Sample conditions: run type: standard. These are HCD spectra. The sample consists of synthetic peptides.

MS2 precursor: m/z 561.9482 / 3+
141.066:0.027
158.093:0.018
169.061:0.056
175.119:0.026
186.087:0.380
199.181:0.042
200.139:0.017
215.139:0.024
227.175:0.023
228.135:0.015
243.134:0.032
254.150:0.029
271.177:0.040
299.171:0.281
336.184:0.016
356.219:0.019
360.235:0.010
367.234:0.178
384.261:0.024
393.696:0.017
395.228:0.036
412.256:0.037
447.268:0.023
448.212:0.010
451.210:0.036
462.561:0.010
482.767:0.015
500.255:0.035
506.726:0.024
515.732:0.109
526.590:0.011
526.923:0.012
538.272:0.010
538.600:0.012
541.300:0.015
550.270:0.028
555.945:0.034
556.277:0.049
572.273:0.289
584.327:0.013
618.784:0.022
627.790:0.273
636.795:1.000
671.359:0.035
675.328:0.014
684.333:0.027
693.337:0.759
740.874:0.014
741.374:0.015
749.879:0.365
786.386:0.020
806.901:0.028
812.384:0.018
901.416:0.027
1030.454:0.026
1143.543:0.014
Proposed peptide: ANLIELEDDSHSGKR
Certainty: 99%
Elemental formula: C69H114N22O27
Calculated mass: 1682.8224 Da
Matched intensity: 92%
Bonds covered: 13 of 14
Precursor neutral mass: 1682.823 Da
Order taken from the database: G13-K14
Fragment matches:
| m/z | ion |
|---|---|
| 158.093 | a2 |
| 169.061 | b2-NH3 |
| 175.119 | y1 |
| 186.087 | b2 |
| 199.181 | internal-LI-CO |
| 200.139 | internal-NL-CO |
| 215.139 | internal-IE-CO |
| 227.175 | internal-LI |
| 228.135 | internal-NL |
| 243.134 | internal-IE |
| 271.177 | a3 |
| 299.171 | b3 |
| 336.184 | y6^2+ |
| 356.219 | internal-LIE |
| 360.235 | y3 |
| 384.261 | a4 |
| 393.696 | y7^2+ |
| 395.228 | b4-NH3 |
| 412.256 | b4 |
| 447.268 | y4 |
| 451.210 | y8^2+ |
| 462.561 | y12^3+ |
| 500.255 | y13^3+ |
| 506.726 | y9-H2O^2+ |
| 515.732 | y9^2+ |
| 538.272 | y14^3+ |
| 541.300 | b5 |
| 555.945 | precursor-H2O^3+ |
| 556.277 | precursor-NH3^3+ |
| 572.273 | y10^2+ |
| 584.327 | y5 |
| 627.790 | y11-H2O^2+ |
| 636.795 | y11^2+ |
| 671.359 | y6 |
| 684.333 | y12-H2O^2+ |
| 693.337 | y12^2+ |
| 740.874 | y13-H2O^2+ |
| 741.374 | y13-H2O^2+ isotope |
| 749.879 | y13^2+ |
| 786.386 | y7 |
| 806.901 | y14^2+ |
| 901.416 | y8 |
| 1030.454 | y9 |
| 1143.543 | y10 |